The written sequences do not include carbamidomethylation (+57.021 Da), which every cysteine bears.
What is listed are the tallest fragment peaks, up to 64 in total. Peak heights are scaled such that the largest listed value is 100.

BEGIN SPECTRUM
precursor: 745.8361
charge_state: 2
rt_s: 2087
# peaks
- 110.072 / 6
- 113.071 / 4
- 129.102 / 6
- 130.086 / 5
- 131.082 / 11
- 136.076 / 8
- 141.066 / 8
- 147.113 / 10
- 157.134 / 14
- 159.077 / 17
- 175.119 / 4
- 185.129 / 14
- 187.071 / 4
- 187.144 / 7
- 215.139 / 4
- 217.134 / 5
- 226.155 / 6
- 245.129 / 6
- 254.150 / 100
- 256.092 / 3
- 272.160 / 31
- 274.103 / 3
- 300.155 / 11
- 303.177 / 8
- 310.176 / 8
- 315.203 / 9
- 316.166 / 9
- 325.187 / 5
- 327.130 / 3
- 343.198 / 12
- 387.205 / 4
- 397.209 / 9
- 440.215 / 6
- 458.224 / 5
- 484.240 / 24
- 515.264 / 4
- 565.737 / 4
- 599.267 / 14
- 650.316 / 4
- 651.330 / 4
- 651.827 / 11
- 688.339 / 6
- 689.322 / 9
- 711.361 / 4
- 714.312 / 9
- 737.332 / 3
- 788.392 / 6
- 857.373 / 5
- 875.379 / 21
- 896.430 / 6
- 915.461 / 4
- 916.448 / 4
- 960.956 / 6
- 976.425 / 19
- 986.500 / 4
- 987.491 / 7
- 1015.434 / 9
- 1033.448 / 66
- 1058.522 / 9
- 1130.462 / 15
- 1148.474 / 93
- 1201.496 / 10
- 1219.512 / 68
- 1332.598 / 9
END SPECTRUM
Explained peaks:
129.10: y1-H2O
130.09: y1-NH3
131.08: a2
136.08: imm. Y
141.07: b2-H2O
147.11: y1
157.13: internal-LA-CO
159.08: b2
185.13: internal-LA
187.07: internal-AD
187.14: internal-TL-CO
215.14: internal-TL
254.15: b3-H2O
256.09: internal-DGT-H2O
272.16: b3
274.10: internal-DGT
300.16: internal-LAD
310.18: y2
315.20: a4
325.19: b4-H2O
343.20: b4
397.21: y3
440.22: b5-H2O
458.22: b5
484.24: y4
565.74: y10-H2O++
599.27: y5
857.37: y7-H2O
875.38: y7
976.43: y8
1015.43: y9-H2O
1033.45: y9
1130.46: y10-H2O
1148.47: y10
1201.50: y11-H2O
1219.51: y11
1332.60: y12
Call: GTLADGTEFDSSYK
Confidence in the match: secure
Modified residues: none
Calculated mass: 1489.6573 Da
Mass error: +0.3 ppm
Matched intensity: 81%
Bond coverage: 11 of 13
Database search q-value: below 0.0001
Protein match: Peptidyl-prolyl cis-trans isomerase (H16_B2178, Q0JZ64)
Location: 66-79
Stretches of unproven order: G1-T2, E8-F9

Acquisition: Sample: Cupriavidus necator H16. Conditions of this sample: strain: H16 (DSM 428); genome: GCA_000009285.2; material: whole cells; setting: chemostat steady state; medium: minimal medium, ammonium limitation (fructose carbon source); dilution rate: 0.20 per hour. For digestion, trypsin was used. The fragmentation method was HCD, and the measurements were made on Q Exactive HF.